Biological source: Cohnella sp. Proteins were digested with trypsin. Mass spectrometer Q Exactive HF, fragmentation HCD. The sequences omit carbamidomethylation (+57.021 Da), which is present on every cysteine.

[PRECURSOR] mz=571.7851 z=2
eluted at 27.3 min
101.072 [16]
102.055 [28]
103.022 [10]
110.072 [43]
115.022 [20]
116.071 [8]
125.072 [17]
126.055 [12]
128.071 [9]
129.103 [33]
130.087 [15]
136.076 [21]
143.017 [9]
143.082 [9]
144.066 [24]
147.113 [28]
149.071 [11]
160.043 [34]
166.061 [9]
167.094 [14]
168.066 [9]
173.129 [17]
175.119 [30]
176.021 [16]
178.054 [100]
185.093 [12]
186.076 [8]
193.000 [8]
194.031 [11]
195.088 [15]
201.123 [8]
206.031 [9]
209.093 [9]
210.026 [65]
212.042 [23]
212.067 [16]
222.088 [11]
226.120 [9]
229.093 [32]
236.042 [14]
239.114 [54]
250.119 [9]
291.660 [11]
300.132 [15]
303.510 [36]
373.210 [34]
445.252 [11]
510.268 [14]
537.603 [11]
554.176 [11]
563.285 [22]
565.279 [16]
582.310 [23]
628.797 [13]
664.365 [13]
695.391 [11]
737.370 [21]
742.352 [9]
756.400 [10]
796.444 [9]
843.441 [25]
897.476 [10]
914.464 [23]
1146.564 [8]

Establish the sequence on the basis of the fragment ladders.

Precursor (2+) at m/z 571.7851: neutral mass 1141.556 Da.

y fragments, read from the C-terminus, starting with one water and one proton (19.018):
y1 147.113: +128.095 = K
y3 373.210: +226.097 = tentatively E + P, order unknown
y4 510.268: +137.058 = H
y6 756.400: +246.132 = tentatively F + V, order unknown
y7 843.441: +87.041 = S
y8 914.464: +71.023 = A
Going from the last y ion to the whole peptide (MH+): 228.10 = tentatively D + L/I, or E + V, or M + P, or N + N, order unknown

b series read N-terminus first; origin at a proton (1.007):
b2 229.093: +228.086 = tentatively M + P, or N + N, order unknown
b3 300.132: +71.039 = A

What the steps support is <gap 228.086>AS<gap 246.132>H<gap 226.097>K; they leave the rest open.

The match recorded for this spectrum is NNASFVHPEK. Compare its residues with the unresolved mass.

NN weighs 228.086, for the gap of 228.086.
FV weighs 246.137, for the gap of 246.132.
PE weighs 226.095, for the gap of 226.097.
Total: 1141.552 Da calculated, 1141.556 Da from the precursor.

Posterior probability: 0.99
What each peak is:
* 147.11 = y1
* 373.21 = y3
* 510.27 = y4
* 756.40 = y6
* 843.44 = y7
* 914.46 = y8
* 229.09 = b2
* 300.13 = b3
* 129.10 = y1-18
* 130.09 = y1-17
* 212.07 = b2-17
* 102.06 = immonium E
* 110.07 = immonium H